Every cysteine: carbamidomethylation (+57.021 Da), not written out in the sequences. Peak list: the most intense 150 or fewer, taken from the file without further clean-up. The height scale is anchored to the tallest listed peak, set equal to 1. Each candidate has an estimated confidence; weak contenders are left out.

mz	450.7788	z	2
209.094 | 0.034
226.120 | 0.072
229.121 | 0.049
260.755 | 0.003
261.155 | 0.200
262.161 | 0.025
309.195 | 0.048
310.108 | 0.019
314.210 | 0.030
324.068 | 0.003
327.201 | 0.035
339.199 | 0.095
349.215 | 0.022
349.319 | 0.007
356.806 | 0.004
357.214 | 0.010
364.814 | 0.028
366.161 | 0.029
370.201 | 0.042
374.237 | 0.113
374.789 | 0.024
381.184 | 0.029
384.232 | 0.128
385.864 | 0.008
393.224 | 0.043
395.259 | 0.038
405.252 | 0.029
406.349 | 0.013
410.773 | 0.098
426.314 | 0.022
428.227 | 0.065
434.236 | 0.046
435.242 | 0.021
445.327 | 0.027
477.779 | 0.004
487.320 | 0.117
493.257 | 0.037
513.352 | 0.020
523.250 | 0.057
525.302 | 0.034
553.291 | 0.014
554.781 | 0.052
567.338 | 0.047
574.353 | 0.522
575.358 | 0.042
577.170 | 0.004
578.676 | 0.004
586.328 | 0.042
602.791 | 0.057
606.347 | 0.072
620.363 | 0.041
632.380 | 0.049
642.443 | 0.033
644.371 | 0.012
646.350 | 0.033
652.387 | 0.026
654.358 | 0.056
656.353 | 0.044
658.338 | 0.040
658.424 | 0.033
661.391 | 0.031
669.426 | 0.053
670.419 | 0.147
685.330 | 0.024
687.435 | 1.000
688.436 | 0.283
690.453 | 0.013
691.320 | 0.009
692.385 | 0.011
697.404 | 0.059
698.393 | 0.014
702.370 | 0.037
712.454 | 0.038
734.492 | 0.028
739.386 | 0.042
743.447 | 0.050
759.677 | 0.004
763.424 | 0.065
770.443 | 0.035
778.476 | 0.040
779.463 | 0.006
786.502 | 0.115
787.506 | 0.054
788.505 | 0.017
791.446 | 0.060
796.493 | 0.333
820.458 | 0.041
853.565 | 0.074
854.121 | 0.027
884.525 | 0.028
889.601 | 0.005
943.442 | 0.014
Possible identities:
1. NVLSILNK [99%]
Mods: none
Formula: C40H73N11O12
Calculated mass: 899.5440 Da
Error: -1.1 ppm
Backbone bonds with an ion: 6 of 7
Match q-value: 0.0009
Measured neutral mass: 899.543 Da
Order taken from the database: N7-K8
Fragment ions: 261.155 y2, 262.161 y2 iso1, 327.201 b3, 357.214 y3-NH3, 374.237 y3, 487.320 y4, 574.353 y5, 575.358 y5 iso1, 669.426 y6-H2O, 687.435 y6, 688.436 y6 iso1, 786.502 y7, 787.506 y7 iso1, 788.505 y7 iso2

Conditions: Protease: trypsin. Source instrument: timsTOF Pro.